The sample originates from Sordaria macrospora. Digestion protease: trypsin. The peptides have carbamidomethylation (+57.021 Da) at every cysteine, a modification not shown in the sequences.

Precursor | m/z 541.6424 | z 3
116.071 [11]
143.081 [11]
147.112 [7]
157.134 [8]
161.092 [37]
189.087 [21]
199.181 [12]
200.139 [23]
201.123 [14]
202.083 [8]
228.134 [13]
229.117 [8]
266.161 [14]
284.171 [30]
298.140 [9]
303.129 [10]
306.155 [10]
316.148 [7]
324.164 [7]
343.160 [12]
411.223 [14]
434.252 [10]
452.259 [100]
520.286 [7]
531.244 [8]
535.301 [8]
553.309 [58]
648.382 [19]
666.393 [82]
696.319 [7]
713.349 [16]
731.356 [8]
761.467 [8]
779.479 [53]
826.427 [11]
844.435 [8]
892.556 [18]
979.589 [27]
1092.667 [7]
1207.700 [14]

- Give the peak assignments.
    147.112 y1
  161.092 a2
  189.087 b2
  200.139 int(NI-28)
  201.123 int(LS)
  202.083 int(SN)
  228.134 int(NI)
  229.117 int(ID)
  266.161 y2-18
  284.171 y2
  298.140 int(DLS-18)
  303.129 b3
  306.155 int(PAH)
  316.148 int(DLS)
  343.160 int(NID)
  434.252 y4-18
  452.259 y4
  531.244 b5
  535.301 y5-18
  553.309 y5
  648.382 y6-18
  666.393 y6
  713.349 b7-18
  731.356 b7
  761.467 y7-18
  779.479 y7
  826.427 b8-18
  844.435 b8
  892.556 y8
  979.589 y9
  1092.667 y10
  1207.700 y11

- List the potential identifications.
  TSNIDLSLILTPAHK [99%]

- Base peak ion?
  The annotation at m/z 452.259 is y4, which stands for the last 4 residues (PAHK), charge 1+.

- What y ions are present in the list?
  y1, y2, y4, y5, y6, y7, y8, y9, y10 and y11.

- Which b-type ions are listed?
  b2, b3, b5, b7 and b8.

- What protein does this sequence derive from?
  Glutamate synthase [NADH] (SMACR_02431, A0A8S8ZNE8), residues 1263 to 1277.